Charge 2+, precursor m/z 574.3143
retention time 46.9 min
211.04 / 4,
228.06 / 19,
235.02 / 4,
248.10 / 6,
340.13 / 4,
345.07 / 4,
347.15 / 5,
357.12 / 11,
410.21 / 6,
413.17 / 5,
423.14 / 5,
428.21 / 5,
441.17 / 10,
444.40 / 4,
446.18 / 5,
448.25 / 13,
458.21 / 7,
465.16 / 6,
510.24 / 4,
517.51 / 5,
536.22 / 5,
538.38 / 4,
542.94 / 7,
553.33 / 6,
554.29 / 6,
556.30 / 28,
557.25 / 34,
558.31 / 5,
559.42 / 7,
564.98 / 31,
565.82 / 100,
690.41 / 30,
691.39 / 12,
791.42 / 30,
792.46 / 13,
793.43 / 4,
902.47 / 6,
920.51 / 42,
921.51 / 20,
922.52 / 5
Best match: LNETIETVTK
Confidence: 99%
PTMs: none
Formula: C49H86N12O19
Share of listed intensity explained: 52%
Species: Thermaerobacillus caldiproteolyticus
Precursor neutral mass: 1146.614 Da
Peak identities:
248.10: y2
347.15: y3
448.25: y4
690.41: y6
791.42: y7
920.51: y8
228.06: b2
357.12: b3
458.21: b4
559.42: y5-H2O
902.47: y8-H2O
211.04: b2-NH3
340.13: b3-NH3
441.17: b4-NH3
553.33: b5-H2O
564.98: p-H2O^2
691.39: y6 iso1
792.46: y7 iso1
921.51: y8 iso1

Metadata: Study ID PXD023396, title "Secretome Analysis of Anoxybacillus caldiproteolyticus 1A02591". Sample origin: Thermaerobacillus caldiproteolyticus. Recorded for this sample: strain: 1A02591; material: culture supernatant (secretome); medium: casein medium (0.3% casein, 0.2% yeast extract, artificial seawater, pH 7.5); time: 12 h growth at 55°C; extract: TCA/acetone precipitated proteins, trypsin digest; genome: JAEILW000000000. Enzymatic digestion was performed using trypsin. Instrument used: LTQ Orbitrap Elite. Fragmentation used: CID. Fragment m/z values are accurate only to about 0.5.